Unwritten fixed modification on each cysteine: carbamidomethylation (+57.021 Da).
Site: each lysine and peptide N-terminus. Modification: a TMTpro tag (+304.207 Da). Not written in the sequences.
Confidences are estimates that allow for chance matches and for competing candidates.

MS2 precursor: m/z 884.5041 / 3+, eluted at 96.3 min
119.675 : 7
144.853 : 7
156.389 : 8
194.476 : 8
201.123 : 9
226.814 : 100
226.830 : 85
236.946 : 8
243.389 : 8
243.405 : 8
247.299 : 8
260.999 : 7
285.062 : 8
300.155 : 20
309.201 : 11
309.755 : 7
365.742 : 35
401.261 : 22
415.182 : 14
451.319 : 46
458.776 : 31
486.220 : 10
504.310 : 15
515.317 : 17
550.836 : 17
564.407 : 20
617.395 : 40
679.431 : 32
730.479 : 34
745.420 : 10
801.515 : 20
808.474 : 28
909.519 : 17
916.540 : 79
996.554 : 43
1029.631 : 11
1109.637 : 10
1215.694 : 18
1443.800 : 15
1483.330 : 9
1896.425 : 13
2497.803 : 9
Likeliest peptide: AQLLADLADLDVLSTEDLK - 99%
Mods: only the fixed ones
Calculated mass: 2650.4926 Da
Share of listed intensity explained: 51%
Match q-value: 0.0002
Neutral mass: 2650.490 Da
Order not fixed by the main ion series: A1-Q2, A8-D9, L10-D11
Labelled peaks: 201.123 is internal LS; 300.155 is internal LAD; 415.182 is internal DLAD; 451.319 is y1; 504.310 is b2; 564.407 is y2; 617.395 is b3; 679.431 is y3; 730.479 is b4; 801.515 is b5; 808.474 is y4; 909.519 is y5; 916.540 is b6; 996.554 is y6; 1029.631 is b7; 1109.637 is y7; 1215.694 is b9; 1443.800 is b11

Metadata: Proteins were proteolysed with trypsin. The mass spectrometer was Orbitrap Fusion Lumos.